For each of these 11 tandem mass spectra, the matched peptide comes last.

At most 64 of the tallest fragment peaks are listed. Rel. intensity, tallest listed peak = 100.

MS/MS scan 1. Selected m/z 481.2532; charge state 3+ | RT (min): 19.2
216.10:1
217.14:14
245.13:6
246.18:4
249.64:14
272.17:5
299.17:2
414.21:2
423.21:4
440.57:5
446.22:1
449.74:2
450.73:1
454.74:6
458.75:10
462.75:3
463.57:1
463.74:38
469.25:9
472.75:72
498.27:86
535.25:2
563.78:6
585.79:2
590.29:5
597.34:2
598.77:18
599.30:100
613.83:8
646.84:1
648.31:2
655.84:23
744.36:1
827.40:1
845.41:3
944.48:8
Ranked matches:
  TNSRPTSTVPEPR (very likely, 90%)
Cleavages seen: 5 of 12
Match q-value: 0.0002
Species: Mus musculus
Measured neutral mass: 1440.738 Da
Peak labels: b2 = 216.10 | y4^2 = 249.64 | y2 = 272.17 | y5^2 = 299.17 | b8-H2O^2 = 414.21 | b8^2 = 423.21 | b9-H2O^2 = 463.74 | b9^2 = 472.75 | y4 = 498.27 | b11^2 = 585.79 | y5 = 597.34 | y11^2 = 613.83 | b7 = 744.36 | b8-H2O = 827.40 | b8 = 845.41 | b9 = 944.48

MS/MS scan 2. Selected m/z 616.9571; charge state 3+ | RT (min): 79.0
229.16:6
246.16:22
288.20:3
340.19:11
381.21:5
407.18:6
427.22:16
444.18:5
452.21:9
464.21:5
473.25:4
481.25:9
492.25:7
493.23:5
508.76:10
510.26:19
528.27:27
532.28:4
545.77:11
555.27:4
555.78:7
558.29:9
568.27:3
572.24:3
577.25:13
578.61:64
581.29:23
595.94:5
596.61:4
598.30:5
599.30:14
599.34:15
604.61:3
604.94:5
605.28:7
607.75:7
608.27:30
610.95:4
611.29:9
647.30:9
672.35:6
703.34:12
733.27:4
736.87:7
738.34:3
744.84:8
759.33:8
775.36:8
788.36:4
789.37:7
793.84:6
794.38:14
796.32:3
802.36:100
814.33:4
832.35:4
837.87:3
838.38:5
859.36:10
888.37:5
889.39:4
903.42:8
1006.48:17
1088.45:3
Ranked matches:
  DRGDSVEEAERMVEAR (very likely, 90%)
Cleavages seen: 8 of 15
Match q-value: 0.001
Species: Mus musculus
Measured neutral mass: 1847.849 Da
Peak labels: y2 = 246.16 | y6^2 = 381.21 | b4 = 444.18 | y8^2 = 481.25 | y9^2 = 545.77 | y15^3 = 578.61 | precursor-H2O^3 = 610.95 | precursor-NH3^3 = 611.29 | y12^2 = 703.34 | b7 = 759.33 | y14^2 = 789.37 | b14-NH3^2 = 793.84 | b14^2 = 802.36 | b15^2 = 837.87 | b15^2 M+1 = 838.38 | b8 = 888.37 | b10 = 1088.45

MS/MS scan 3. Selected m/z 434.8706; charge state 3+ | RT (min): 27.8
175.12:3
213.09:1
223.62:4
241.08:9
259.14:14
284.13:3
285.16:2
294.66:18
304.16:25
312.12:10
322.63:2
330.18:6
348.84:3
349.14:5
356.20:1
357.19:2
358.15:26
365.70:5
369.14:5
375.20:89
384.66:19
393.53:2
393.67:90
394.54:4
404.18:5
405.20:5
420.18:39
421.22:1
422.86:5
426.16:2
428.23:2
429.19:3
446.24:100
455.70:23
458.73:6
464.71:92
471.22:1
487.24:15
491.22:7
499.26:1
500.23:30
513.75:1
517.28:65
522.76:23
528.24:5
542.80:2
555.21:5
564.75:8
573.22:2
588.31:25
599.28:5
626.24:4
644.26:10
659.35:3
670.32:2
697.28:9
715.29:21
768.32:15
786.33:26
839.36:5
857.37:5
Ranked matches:
  EEAGGEAAAAAAER (near certain, 99%)
Cleavages seen: 11 of 13
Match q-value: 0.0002
Species: Mus musculus
Measured neutral mass: 1301.590 Da
Peak labels: y1 = 175.12 | y4^2 = 223.62 | b2-H2O = 241.08 | y5^2 = 259.14 | internal AAAA = 285.16 | y6^2 = 294.66 | y2 = 304.16 | b3-H2O = 312.12 | y7^2 = 330.18 | y12^3 = 348.84 | y3-H2O = 357.19 | y8^2 = 365.70 | b4-H2O = 369.14 | y3 = 375.20 | y9-H2O^2 = 421.22 | b5-H2O = 426.16 | y4-H2O = 428.23 | y4 = 446.24 | y10^2 = 458.73 | y11^2 = 487.24 | y5-H2O = 499.26 | y12-H2O^2 = 513.75 | y5 = 517.28 | y12^2 = 522.76 | b6-H2O = 555.21 | b6 = 573.22 | y6 = 588.31 | b7-H2O = 626.24 | b7 = 644.26 | y7 = 659.35 | b8-H2O = 697.28 | b8 = 715.29 | b9-H2O = 768.32 | b9 = 786.33 | b10-H2O = 839.36 | b10 = 857.37

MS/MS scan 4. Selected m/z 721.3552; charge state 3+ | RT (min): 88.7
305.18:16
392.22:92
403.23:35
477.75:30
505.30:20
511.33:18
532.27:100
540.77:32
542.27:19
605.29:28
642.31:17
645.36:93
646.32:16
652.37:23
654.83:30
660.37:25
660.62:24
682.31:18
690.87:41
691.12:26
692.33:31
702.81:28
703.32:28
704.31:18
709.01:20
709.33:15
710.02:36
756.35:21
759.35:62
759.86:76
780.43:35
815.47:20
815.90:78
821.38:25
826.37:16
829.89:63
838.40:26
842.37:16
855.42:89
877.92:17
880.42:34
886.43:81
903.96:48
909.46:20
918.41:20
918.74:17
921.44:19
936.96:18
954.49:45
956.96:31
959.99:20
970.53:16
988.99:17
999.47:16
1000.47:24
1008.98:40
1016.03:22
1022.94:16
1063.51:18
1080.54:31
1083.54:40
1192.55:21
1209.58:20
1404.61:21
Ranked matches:
  LAAAALGDM(+15.99)WSDEGLLEIDR (very likely, 90%)
Cleavages seen: 6 of 19
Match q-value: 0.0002
Species: Mus musculus
Measured neutral mass: 2161.044 Da
Peak labels: y3 = 403.23 | b6 = 511.33 | y4 = 532.27 | y5 = 645.36 | y7 = 815.47 | y14^2 = 826.37 | b14 = 1404.61

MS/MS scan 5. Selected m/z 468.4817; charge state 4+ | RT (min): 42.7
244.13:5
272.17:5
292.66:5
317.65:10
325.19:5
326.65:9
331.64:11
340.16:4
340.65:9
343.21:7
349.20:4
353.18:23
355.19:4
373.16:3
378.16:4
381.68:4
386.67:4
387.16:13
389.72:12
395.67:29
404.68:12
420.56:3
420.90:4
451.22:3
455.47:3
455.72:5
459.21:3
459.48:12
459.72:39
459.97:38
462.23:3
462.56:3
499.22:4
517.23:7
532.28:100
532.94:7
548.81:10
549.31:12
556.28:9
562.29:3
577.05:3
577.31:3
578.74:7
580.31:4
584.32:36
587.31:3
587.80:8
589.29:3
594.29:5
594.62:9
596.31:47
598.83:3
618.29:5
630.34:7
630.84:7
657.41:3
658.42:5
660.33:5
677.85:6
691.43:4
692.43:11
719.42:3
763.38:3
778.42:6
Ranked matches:
  ADTQTYQPYNKDWIK (very likely, 90%)
Cleavages seen: 4 of 14
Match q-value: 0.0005
Species: Mus musculus
Measured neutral mass: 1869.898 Da
Peak labels: y8^3 = 355.19 | b5-H2O = 499.22 | b5 = 517.23 | y8^2 = 532.28 | y13^3 = 562.29 | y9-H2O^2 = 587.31 | y9-NH3^2 = 587.80 | y9^2 = 596.31 | internal PYNKD = 618.29 | y10^2 = 677.85

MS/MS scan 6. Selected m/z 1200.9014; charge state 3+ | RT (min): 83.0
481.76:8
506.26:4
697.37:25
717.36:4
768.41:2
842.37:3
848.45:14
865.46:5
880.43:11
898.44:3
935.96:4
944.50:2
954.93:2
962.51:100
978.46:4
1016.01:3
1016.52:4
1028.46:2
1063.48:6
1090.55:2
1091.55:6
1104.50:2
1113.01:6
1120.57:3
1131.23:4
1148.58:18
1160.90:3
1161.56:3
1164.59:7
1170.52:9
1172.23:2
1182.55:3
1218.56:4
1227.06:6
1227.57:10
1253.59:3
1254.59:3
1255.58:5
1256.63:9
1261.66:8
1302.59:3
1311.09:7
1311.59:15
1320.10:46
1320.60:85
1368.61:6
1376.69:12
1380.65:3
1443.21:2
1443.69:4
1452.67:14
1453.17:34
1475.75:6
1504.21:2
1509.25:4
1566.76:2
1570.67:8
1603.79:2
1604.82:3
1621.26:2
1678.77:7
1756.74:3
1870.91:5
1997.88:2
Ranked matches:
  APEGDDFLSLHADSDGEGALQVDLGEPPAPPAADAR (very likely, 90%)
Cleavages seen: 15 of 35
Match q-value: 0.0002
Species: Mus musculus
Measured neutral mass: 3599.682 Da
Peak labels: y10^2 = 481.76 | y7 = 697.37 | y8 = 768.41 | y9 = 865.46 | y10-H2O = 944.50 | y10 = 962.51 | y21^2 = 1016.01 | y21^2 M+1 = 1016.52 | b21^2 = 1063.48 | y11 = 1091.55 | b22-NH3^2 = 1104.50 | b22^2 = 1113.01 | y12 = 1148.58 | b23^2 = 1170.52 | b11 = 1182.55 | b24-NH3^2 = 1218.56 | b24^2 = 1227.06 | b24^2 M+1 = 1227.57 | b12 = 1253.59 | b12 M+1 = 1254.59 | b25^2 = 1255.58 | y13 = 1261.66 | b26-H2O^2 = 1311.09 | b26-NH3^2 = 1311.59 | b26^2 = 1320.10 | b26^2 M+1 = 1320.60 | b13 = 1368.61 | y14 = 1376.69 | b29^2 = 1452.67 | b29^2 M+1 = 1453.17 | y15 = 1475.75 | b15 = 1570.67 | b17 = 1756.74 | b20 = 1997.88

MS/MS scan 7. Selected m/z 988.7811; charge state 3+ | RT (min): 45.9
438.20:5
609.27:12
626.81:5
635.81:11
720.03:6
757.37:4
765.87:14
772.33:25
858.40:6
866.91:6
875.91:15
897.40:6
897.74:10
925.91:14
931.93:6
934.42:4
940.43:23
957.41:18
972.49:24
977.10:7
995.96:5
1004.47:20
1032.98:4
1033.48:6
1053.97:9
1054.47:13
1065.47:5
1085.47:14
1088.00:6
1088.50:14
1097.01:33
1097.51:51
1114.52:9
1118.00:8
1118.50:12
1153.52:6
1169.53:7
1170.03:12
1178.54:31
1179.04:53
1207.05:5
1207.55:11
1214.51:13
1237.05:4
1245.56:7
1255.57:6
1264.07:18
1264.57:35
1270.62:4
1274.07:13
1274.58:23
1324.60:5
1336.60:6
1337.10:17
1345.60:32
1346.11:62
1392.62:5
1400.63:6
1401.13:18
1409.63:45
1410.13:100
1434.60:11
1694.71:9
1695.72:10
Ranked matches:
  TSQTGPSAQQQRPYGYEQGQYGNYQQ (near certain, 99%)
Cleavages seen: 19 of 25
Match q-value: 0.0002
Species: Mus musculus
Measured neutral mass: 2963.321 Da
Peak labels: y3 = 438.20 | y5 = 609.27 | b12-H2O^2 = 626.81 | b12^2 = 635.81 | b14^2 = 765.87 | y6 = 772.33 | b9 = 858.40 | b16-H2O^2 = 866.91 | b16^2 = 875.91 | y15^2 = 925.91 | b17-NH3^2 = 931.93 | b17^2 = 940.43 | y8 = 957.41 | b18-NH3^2 = 995.96 | b18^2 = 1004.47 | b19^2 = 1032.98 | b19^2 M+1 = 1033.48 | y17^2 = 1053.97 | y17^2 M+1 = 1054.47 | y9 = 1085.47 | b20-H2O^2 = 1088.00 | b20-NH3^2 = 1088.50 | b20^2 = 1097.01 | b20^2 M+1 = 1097.51 | b11 = 1114.52 | y18^2 = 1118.00 | y18^2 M+1 = 1118.50 | y19^2 = 1153.52 | b21-H2O^2 = 1169.53 | b21-NH3^2 = 1170.03 | b21^2 = 1178.54 | b21^2 M+1 = 1179.04 | b22^2 = 1207.05 | b22^2 M+1 = 1207.55 | y10 = 1214.51 | y21-NH3^2 = 1237.05 | y21^2 = 1245.56 | b23-NH3^2 = 1255.57 | b23^2 = 1264.07 | b23^2 M+1 = 1264.57 | b12 = 1270.62 | y22^2 = 1274.07 | y22^2 M+1 = 1274.58 | y23^2 = 1324.60 | b24-H2O^2 = 1336.60 | b24-NH3^2 = 1337.10 | b24^2 = 1345.60 | b24^2 M+1 = 1346.11 | b25-H2O^2 = 1400.63 | b25-NH3^2 = 1401.13 | b25^2 = 1409.63 | b25^2 M+1 = 1410.13 | y12 = 1434.60 | y14 = 1694.71 | y14 M+1 = 1695.72

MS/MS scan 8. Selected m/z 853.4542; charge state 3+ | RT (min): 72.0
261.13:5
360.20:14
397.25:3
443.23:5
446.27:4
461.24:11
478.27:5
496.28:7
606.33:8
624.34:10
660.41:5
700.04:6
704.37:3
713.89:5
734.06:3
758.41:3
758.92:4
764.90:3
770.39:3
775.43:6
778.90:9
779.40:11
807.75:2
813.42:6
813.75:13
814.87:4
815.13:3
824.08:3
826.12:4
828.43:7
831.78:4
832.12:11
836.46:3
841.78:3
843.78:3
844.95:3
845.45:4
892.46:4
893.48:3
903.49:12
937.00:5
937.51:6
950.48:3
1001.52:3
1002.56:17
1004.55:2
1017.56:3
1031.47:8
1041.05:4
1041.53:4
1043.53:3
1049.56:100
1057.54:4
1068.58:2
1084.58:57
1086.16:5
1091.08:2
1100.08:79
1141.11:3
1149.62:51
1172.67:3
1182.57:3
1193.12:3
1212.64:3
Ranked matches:
  M(+15.99)IVTPQSNRPVM(+15.99)GIVQDTLTAVR (near certain, 99%)
Cleavages seen: 13 of 22
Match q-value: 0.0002
Species: Mus musculus
Measured neutral mass: 2557.341 Da
Peak labels: b2 = 261.13 | b3 = 360.20 | b4-CH4SO = 397.25 | b4-H2O = 443.23 | y4 = 446.27 | b4 = 461.24 | y6 = 660.41 | y14^2 = 758.41 | y14^2 M+1 = 758.92 | b14-NH3^2 = 770.39 | y7 = 775.43 | b14^2 = 778.90 | b14^2 M+1 = 779.40 | b15^2 = 828.43 | precursor-CH4SO^3 = 832.12 | y15^2 = 836.46 | b16^2 = 892.46 | y16^2 = 893.48 | y8 = 903.49 | y17^2 = 937.00 | y17^2 M+1 = 937.51 | y9 = 1002.56 | y19-CH4SO^2 = 1017.56 | y19-NH3^2 = 1041.05 | b9 = 1043.53 | y19^2 = 1049.56 | y20-H2O^2 = 1091.08 | y20^2 = 1100.08 | y21-NH3^2 = 1141.11 | y21^2 = 1149.62 | y11 = 1172.67

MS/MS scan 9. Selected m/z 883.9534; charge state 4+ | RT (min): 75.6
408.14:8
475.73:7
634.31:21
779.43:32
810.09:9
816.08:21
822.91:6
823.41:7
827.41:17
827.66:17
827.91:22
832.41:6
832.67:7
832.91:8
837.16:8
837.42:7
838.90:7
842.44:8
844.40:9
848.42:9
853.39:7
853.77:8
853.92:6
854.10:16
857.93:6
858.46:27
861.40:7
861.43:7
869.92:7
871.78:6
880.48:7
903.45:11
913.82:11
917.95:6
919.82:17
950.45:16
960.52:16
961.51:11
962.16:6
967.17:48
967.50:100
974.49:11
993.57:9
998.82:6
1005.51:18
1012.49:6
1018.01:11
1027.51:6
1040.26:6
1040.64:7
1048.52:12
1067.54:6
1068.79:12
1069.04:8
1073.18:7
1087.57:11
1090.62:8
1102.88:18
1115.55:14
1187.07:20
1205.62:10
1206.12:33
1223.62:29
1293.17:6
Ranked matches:
  LLYEDPTAALPTNVTVTRPGVEASSPPWEEHR (very likely, 90%)
Cleavages seen: 13 of 31
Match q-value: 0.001
Species: Mus musculus
Measured neutral mass: 3531.784 Da
Peak labels: internal YED = 408.14 | y7^2 = 475.73 | b5 = 634.31 | y22^3 = 816.08 | y30^4 = 827.41 | y30^4 M+1 = 827.66 | y30^4 M+2 = 827.91 | b7 = 832.41 | y6 = 853.39 | y23^3 = 853.77 | y23^3 M+1 = 854.10 | b8 = 903.45 | y16^2 = 917.95 | y7 = 950.45 | y27^3 = 967.17 | y27^3 M+1 = 967.50 | b9 = 974.49 | y28^3 = 1005.51 | y18^2 = 1018.01 | y29^3 = 1048.52 | y19^2 = 1067.54 | b10 = 1087.57 | y30^3 = 1102.88 | y20-H2O^2 = 1115.55 | y22^2 = 1223.62

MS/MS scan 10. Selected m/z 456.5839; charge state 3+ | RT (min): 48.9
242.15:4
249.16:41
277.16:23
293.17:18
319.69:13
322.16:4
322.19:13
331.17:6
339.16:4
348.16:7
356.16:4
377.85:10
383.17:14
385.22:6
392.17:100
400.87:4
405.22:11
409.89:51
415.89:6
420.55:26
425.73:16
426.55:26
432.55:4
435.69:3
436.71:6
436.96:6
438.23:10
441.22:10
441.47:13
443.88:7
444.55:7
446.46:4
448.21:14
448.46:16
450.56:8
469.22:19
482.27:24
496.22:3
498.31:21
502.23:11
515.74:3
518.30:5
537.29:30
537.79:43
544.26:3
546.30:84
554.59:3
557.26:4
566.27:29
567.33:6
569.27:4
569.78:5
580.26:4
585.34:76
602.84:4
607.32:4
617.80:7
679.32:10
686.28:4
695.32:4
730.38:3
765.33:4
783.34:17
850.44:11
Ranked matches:
  YIQIPDSHGIPK (very likely, 90%)
Cleavages seen: 5 of 11
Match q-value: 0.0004
Species: Mus musculus
Measured neutral mass: 1366.730 Da
Peak labels: a2 = 249.16 | b2 = 277.16 | y6^2 = 319.69 | b3 = 405.22 | y8^2 = 425.73 | b8-NH3^2 = 469.22 | y9^2 = 482.27 | b4 = 518.30 | y10-H2O^2 = 537.29 | y10-NH3^2 = 537.79 | y10^2 = 546.30 | y11^2 = 602.84 | b6 = 730.38 | y8 = 850.44

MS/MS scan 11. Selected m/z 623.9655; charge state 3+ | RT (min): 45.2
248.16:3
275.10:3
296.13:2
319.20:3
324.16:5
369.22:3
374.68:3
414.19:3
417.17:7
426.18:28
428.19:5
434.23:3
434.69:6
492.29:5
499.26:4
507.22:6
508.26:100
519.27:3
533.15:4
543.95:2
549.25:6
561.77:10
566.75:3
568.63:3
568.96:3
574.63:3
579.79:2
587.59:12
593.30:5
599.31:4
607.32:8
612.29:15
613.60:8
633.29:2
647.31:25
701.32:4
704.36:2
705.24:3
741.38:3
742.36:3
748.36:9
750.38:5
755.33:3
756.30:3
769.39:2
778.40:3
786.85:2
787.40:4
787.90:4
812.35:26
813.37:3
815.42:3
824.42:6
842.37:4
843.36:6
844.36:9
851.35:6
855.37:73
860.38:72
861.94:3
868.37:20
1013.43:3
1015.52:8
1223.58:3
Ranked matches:
  DHYQDPVPGITPSSSNR (very likely, 90%)
Cleavages seen: 4 of 16
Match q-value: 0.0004
Measured neutral mass: 1868.875 Da
Peak labels: y6^2 = 324.16 | internal PGIT = 369.22 | y7^2 = 374.68 | b7^2 = 428.19 | y10-H2O^2 = 499.26 | y10^2 = 508.26 | b10^2 = 561.77 | b11^2 = 612.29 | y6 = 647.31 | y7 = 748.36 | b6 = 756.30 | b7 = 855.37 | y10 = 1015.52 | b11 = 1223.58

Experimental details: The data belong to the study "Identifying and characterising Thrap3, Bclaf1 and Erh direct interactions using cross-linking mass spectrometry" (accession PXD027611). Source organism: Mus musculus. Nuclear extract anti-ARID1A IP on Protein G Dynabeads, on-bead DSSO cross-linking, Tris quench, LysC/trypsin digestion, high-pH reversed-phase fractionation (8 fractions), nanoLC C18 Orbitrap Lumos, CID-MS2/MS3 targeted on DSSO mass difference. Recorded for this sample: strain: mouse embryonic stem cells; material: nuclear extract; treatment: DSSO cross-linking; extract: anti-ARID1A immunoprecipitation, high-pH reversed-phase fractionated. Proteolytic enzyme: trypsin. Mass spectrometer Orbitrap Fusion Lumos, fragmentation CID.